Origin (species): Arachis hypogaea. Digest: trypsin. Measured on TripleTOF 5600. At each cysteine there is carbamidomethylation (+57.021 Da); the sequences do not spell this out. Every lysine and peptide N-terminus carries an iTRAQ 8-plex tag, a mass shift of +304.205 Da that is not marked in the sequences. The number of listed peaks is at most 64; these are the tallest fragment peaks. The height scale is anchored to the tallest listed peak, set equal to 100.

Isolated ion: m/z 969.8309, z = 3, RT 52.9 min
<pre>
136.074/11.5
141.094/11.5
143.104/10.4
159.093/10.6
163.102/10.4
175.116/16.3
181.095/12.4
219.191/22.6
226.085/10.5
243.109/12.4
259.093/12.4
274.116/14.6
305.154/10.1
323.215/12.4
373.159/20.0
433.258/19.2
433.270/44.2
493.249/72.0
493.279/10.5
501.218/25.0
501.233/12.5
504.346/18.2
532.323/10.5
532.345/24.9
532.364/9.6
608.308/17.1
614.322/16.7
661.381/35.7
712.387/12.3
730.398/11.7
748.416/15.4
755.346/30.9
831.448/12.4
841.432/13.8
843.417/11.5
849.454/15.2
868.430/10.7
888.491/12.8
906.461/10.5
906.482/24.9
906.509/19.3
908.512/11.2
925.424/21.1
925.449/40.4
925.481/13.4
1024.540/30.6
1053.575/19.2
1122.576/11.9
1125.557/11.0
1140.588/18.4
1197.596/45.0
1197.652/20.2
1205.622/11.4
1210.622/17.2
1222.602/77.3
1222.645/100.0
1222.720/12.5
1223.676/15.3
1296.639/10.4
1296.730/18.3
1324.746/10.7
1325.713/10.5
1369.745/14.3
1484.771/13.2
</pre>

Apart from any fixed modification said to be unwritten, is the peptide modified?
No, nothing to report.

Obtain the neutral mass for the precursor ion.
2906.471 Da; that is (m/z − 1.00728) times 3.

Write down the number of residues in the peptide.
The peptide has 24 residues.

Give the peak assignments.
175.116 y1 | 243.109 internal QN | 433.270 b1 | 493.249 y4 | 504.346 a2 | 532.345 b2 | 661.381 b3 | 730.398 b4-H2O | 748.416 b4 | 755.346 y6 | 831.448 b5-H2O | 849.454 b5 | 868.430 y7 | 906.482 b6 | 925.449 y8 | 1024.540 y9 | 1122.576 b8-H2O | 1125.557 y10 | 1140.588 b8 | 1197.596 b9 | 1222.602 y11

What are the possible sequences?
* QVESTGFSGVQNFPTVGLFDGNFR - 0.99